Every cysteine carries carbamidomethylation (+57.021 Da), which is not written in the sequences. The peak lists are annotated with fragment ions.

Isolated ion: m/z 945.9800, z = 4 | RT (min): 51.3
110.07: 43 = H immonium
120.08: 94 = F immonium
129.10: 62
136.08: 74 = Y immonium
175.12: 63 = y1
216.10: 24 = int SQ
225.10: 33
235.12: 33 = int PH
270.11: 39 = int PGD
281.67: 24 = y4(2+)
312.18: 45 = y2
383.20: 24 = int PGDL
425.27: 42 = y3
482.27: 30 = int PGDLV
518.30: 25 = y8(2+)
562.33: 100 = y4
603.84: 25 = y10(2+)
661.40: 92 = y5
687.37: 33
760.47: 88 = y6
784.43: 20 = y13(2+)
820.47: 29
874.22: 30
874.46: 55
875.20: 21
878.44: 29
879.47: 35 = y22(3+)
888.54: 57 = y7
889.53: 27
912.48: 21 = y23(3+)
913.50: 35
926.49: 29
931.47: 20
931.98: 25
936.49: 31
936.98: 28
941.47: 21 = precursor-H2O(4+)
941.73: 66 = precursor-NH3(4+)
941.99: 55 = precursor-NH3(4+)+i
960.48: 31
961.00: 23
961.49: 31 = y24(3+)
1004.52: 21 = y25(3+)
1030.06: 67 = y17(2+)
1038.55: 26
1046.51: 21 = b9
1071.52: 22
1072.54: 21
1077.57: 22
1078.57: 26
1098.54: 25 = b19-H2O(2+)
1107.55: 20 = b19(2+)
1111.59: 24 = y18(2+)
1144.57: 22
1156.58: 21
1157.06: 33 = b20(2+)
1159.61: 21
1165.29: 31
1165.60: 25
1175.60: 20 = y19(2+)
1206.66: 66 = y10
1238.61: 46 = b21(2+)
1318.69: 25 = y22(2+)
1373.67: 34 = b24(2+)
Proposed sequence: CKPGDLVEFVSQAQYPHWAVYVGNFQVVHLHR
Reliability: probable, 90%
Lower-ranked matches: KCPGDLVEFVSQAQYPHWAVYVGNFQVVHLHR, outside chance, 10%
These differ by one swap of neighbours.
Mods: only the fixed ones
Calculated mass: 3779.8783 Da
Bonds covered: 19 of 31
Protein match: Protein LRATD2 (LRATD2, Q96KN1)
Residues: 116-147
Protein's organism: Homo sapiens
Precursor neutral mass: 3779.891 Da

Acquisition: The sample is from Homo sapiens. The sample was digested using trypsin. Fragment ions were generated by HCD.